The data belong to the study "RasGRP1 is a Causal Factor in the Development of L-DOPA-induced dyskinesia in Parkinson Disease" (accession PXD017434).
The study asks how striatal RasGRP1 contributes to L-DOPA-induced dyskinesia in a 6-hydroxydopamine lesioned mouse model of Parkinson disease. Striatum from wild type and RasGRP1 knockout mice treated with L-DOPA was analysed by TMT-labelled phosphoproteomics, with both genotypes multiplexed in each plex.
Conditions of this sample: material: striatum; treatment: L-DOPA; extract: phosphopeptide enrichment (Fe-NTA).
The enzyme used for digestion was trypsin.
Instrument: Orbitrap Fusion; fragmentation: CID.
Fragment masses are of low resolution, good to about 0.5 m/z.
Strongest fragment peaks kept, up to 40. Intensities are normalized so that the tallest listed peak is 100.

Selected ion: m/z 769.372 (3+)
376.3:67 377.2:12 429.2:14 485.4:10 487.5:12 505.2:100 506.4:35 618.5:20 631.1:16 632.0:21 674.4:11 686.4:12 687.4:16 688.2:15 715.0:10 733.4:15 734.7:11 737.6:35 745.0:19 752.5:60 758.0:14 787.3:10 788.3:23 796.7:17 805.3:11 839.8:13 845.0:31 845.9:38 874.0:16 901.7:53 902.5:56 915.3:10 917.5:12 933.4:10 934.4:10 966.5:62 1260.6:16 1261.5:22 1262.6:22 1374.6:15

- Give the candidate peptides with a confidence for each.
  [+229.1629]-DLS[+79.9663]FC[+57.0215]QAELEADLEK[+229.1629]
ID confidence: 99%
Alternatives: nothing close

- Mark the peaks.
  505.2 (y2); 376.3 (y1); 901.7 (b13++); 845.0 (b12++); 618.5 (y3); 1260.6 (b8); 687.4 (b9++); 631.1 (b8++); 733.4 (y4); 1374.6 (y10); 377.2 (y1 M+1); 487.5 (y2-H2O); 674.4 (b4-H3PO4); 933.4 (y6); 787.3 (b11++ or y5-NH3)

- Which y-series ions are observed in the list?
  y1, y2, y3, y4, y6 and y10.

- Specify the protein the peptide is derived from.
  Sorbin and SH3 domain-containing protein 1 (Sorbs1, Q62417), residues 374 to 388.

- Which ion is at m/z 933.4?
  Identity of m/z 933.4: y6 - the last 6 residues (EADLEK), charge 1+.